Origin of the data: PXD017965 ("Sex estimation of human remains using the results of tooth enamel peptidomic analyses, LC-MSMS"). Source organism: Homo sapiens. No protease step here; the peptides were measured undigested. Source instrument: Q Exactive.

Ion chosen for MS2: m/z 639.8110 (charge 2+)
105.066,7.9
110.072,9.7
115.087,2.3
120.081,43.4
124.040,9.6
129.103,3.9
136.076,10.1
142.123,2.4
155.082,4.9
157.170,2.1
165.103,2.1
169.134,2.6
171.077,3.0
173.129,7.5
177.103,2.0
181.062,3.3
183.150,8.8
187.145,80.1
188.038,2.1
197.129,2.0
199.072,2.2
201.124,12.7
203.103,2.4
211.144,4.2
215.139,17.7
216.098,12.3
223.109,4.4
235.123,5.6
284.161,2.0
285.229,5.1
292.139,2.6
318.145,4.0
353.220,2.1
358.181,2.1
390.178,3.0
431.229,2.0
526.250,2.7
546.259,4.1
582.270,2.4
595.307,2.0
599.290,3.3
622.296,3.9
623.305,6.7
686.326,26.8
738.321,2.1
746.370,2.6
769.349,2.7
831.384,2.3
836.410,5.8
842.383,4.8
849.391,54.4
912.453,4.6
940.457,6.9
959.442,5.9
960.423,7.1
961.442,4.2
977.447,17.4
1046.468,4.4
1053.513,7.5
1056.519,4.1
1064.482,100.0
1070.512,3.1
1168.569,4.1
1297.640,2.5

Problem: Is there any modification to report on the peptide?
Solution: None.

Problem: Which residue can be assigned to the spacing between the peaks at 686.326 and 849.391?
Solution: For a gap of 163.065, the match is tyrosine (Y), with residue mass 163.063.

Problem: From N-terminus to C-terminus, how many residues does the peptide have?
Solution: Residues: 11.

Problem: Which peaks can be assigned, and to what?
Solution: y9 (1064.482) | a2 (187.145) | y7 (849.391) | Imm-F (120.081) | y6 (686.326) | b2 (215.139) | y8 (977.447) | int(LS) (201.124) | int(SQ) (216.098) | Imm-Y (136.076) | int(LS-CO) (173.129) | y8-NH3 (960.423) | y8-H2O (959.442) | y9-H2O (1046.468) | y2 (223.109) | b9 (1056.519) | y5 (599.290) | y5-NH3 (582.270) | y7-H2O (831.384) | b2-H2O (197.129) | b3-H2O (284.161)

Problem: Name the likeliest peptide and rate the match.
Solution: TLSQYSRYGFG 0.99

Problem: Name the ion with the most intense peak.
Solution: m/z 1064.482, ion y9, the last 9 residues (SQYSRYGFG), charge 1+.

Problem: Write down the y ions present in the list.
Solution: y2, y5, y6, y7, y8 and y9.

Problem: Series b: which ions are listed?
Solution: b2 and b9.

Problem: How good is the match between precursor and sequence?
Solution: The deviation from the calculated m/z of 639.8093 is +2.7 ppm.